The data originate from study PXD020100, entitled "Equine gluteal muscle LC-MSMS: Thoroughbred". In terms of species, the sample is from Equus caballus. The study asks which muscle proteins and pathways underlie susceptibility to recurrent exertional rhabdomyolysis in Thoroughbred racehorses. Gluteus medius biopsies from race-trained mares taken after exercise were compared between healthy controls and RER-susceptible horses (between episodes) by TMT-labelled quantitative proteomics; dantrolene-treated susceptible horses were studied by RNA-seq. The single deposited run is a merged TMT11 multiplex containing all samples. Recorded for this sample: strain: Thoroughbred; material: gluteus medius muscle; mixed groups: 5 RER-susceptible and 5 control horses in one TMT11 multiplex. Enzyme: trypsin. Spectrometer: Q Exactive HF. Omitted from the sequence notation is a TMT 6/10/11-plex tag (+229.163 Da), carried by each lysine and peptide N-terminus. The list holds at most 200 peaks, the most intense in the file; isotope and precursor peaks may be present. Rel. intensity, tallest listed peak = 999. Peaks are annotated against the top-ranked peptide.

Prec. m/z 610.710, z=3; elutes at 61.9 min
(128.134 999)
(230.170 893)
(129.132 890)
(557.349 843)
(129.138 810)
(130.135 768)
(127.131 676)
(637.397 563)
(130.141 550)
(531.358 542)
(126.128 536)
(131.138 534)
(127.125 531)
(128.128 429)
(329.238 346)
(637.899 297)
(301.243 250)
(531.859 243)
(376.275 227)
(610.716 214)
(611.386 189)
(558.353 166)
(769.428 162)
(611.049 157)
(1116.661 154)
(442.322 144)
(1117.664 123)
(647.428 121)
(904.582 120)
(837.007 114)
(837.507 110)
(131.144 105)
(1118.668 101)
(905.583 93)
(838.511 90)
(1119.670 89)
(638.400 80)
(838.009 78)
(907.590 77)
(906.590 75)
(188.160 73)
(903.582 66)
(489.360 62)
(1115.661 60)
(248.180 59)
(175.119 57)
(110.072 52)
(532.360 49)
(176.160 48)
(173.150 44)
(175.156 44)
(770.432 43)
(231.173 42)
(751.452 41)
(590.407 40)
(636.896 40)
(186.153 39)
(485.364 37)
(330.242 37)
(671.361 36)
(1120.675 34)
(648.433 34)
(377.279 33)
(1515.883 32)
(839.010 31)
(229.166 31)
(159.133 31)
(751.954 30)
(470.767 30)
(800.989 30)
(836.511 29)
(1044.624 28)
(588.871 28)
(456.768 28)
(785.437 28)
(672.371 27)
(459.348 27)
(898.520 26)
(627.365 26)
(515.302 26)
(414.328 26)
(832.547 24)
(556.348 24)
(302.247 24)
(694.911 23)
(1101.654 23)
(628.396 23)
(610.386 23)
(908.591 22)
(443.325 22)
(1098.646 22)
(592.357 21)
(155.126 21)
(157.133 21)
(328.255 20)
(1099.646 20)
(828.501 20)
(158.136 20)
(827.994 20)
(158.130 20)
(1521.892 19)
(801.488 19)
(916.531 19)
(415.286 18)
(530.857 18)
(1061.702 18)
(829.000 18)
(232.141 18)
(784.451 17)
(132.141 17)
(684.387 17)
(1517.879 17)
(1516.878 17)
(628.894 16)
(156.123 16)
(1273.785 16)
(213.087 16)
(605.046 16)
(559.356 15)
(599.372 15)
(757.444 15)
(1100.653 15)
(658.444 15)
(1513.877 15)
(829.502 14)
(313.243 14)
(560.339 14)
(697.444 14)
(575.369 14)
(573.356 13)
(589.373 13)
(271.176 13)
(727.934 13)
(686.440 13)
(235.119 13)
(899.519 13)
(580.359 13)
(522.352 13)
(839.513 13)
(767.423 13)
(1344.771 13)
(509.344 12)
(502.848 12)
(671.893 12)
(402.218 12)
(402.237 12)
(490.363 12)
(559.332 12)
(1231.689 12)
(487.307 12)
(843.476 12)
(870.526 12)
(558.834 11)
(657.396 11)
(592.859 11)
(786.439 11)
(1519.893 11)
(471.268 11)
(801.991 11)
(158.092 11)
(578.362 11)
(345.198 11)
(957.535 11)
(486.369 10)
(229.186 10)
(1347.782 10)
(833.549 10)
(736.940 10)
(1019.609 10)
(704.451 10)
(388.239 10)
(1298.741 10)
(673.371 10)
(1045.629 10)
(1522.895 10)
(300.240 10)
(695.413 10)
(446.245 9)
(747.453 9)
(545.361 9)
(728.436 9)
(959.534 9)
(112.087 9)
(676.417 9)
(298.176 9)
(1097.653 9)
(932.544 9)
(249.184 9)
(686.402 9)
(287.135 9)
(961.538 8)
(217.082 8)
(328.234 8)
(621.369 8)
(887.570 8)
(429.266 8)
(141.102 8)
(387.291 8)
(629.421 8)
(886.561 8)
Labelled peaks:
126.128	reporter ion
127.125	reporter ion
127.131	reporter ion
128.128	reporter ion
128.134	reporter ion
129.132	reporter ion
129.138	reporter ion
130.135	reporter ion
130.141	reporter ion
131.138	reporter ion
131.144	reporter ion
132.141	reporter ion M+1
213.087	DP internal
230.170	cleaved tag
231.173	cleaved tag M+1
301.243	a(1)
302.247	a(1) M+1
329.238	b(1)
330.242	b(1) M+1
376.275	y(1)
377.279	y(1) M+1
387.291	GK-CO internal
414.328	a(2)
415.286	GK internal
442.322	b(2)
443.325	b(2) M+1
489.360	y(2)
490.363	y(2) M+1
502.848	y(5)²⁺
522.352	y(6)-H2O²⁺
531.358	y(6)²⁺
531.859	y(6)²⁺ M+1
532.360	y(6)²⁺ M+2
557.349	b(3)
558.353	b(3) M+1
559.356	b(3) M+2
573.356	GKGT internal
580.359	y(7)-NH3²⁺
588.871	y(7)²⁺
589.373	y(7)²⁺ M+1
590.407	y(3)
592.357	b(7)²⁺
592.859	b(7)²⁺ M+1
610.716	precursor³⁺
611.049	precursor³⁺ M+1
611.386	precursor³⁺ M+2
627.365	PDGK internal
628.396	y(8)-H2O²⁺
628.894	y(8)-H2O²⁺ M+1
629.421	y(4)-H2O
637.397	y(8)²⁺
637.899	y(8)²⁺ M+1
638.400	y(8)²⁺ M+2
647.428	y(4)
648.433	y(4) M+1
684.387	PDGKG internal
686.402	y(9)-NH3²⁺
694.911	y(9)²⁺
695.413	y(9)²⁺ M+1
727.934	b(10)²⁺
728.436	b(10)²⁺ M+1
751.452	y(10)²⁺
751.954	y(10)²⁺ M+1
769.428	b(5)
770.432	b(5) M+1
785.437	PDGKGT internal
786.439	PDGKGT internal M+1
1061.702	y(6)
1273.785	y(8)
Sequence: VLDPDGKGTIK [high]
Formula: C74[13C]12H147N16[15N]3O23
Monoisotopic mass: 1829.1231 Da
Share of listed intensity explained: 79%
Cleavages seen: 10 of 10
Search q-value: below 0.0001
From protein: Myosin light chain 11 (MYL11, A0A9L0RRT1)
Residues the ladder does not order: none
Looks chimeric with: GAAQNIIPASTGAAK [z=3] - b(3) 429.266, y(4) 575.369, y(5) 676.417, b(6) 784.451, y(9) 1044.624